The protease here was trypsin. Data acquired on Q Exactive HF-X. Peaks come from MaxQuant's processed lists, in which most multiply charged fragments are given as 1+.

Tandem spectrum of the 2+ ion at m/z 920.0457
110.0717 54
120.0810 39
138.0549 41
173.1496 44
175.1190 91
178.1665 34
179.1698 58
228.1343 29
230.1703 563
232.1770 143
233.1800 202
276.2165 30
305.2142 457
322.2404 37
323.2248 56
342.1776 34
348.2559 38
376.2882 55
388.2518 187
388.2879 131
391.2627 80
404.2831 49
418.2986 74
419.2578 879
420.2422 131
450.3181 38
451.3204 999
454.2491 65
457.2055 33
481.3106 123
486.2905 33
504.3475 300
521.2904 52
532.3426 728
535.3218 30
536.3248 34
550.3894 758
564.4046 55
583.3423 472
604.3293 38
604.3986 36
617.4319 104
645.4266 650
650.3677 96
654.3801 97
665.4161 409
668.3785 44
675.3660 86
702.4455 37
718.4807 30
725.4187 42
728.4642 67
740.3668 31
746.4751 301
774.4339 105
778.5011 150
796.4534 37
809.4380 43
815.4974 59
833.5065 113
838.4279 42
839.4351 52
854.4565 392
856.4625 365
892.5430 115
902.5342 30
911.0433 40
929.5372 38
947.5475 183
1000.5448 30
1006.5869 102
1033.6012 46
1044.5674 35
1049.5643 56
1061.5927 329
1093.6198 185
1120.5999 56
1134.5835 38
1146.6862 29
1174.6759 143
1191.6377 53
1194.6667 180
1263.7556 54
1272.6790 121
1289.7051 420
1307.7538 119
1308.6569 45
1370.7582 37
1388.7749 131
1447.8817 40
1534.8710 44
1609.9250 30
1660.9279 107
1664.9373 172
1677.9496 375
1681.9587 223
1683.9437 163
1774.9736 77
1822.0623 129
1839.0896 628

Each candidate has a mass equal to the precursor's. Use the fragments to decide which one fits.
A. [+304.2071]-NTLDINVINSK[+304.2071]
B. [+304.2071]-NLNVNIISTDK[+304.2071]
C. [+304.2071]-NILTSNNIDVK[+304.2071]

[+304.2071]-NILTSNNIDVK[+304.2071] (C). Counting the matched b and y ions gives 3 for A, 6 for B and 20 for C.

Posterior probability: 0.99
Peak identities: 228.13 internal-NI; 305.21 cleaved tag; 342.18 internal-NNI; 391.26 a1; 419.26 b1; 451.32 y1; 457.21 internal-NNID; 504.35 a2; 532.34 b2; 550.39 y2; 617.43 a3; 645.43 b3; 654.38 y9 2+; 665.42 y3; 718.48 a4; 728.46 b4-H2O; 746.48 b4; 778.50 y4; 815.50 b5-H2O; 833.51 b5; 892.54 y5; 911.04 precursor-H2O 2+; 929.54 b6-H2O; 947.55 b6; 1006.59 y6; 1033.60 a7; 1044.57 b7-NH3; 1061.59 b7; 1093.62 y7; 1146.69 a8; 1174.68 b8; 1194.67 y8; 1272.68 b9-NH3; 1289.71 b9; 1307.75 y9; 1370.76 b10-H2O; 1388.77 b10; 1839.09 precursor